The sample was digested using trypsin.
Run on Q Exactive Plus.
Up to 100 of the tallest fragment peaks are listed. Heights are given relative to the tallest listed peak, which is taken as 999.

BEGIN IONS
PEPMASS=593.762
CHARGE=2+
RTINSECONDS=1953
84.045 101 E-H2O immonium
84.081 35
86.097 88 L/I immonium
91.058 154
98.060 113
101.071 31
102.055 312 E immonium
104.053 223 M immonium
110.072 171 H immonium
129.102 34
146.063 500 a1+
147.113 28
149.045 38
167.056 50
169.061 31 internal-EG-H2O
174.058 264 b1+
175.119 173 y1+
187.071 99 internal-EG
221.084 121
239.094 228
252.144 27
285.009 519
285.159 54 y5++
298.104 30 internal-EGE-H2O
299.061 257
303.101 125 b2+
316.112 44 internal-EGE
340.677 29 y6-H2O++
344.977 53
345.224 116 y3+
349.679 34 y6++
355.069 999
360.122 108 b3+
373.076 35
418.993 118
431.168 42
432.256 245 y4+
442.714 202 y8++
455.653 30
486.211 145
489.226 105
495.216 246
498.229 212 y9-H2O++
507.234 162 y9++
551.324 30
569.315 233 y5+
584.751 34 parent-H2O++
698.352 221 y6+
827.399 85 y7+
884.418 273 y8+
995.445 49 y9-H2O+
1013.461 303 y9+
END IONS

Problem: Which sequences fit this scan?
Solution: [Acetyl]-MEGEEHSGLR
Reliability: high

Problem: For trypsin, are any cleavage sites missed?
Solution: There are none.